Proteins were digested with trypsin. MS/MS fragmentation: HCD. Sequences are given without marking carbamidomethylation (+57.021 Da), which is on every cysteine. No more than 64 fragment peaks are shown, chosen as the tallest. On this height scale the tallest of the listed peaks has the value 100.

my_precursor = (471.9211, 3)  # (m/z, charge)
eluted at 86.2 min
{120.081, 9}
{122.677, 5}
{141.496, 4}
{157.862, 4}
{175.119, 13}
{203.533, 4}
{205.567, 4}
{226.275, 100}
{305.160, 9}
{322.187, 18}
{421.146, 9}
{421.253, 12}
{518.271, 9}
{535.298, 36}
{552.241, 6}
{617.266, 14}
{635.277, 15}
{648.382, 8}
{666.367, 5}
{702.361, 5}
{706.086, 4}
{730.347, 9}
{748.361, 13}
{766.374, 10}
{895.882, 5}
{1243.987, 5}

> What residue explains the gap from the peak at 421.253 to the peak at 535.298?
Gap: 114.045 | Match: asparagine (N) | Residue mass: 114.043

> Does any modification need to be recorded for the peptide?
Modifications to report: none.

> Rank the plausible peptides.
EGDHLTLLNVFR
Certainty: high, 99%
Close rivals: -

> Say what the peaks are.
535.298 (y4), 322.187 (y2), 635.277 (b6-H2O), 748.361 (b7-H2O), 175.119 (y1), 421.253 (y3), 766.374 (b7), 421.146 (b4-H2O), 305.160 (y2-NH3), 518.271 (y4-NH3), 120.081 (Imm-F), 648.382 (y5), 552.241 (b5)

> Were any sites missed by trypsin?
Zero.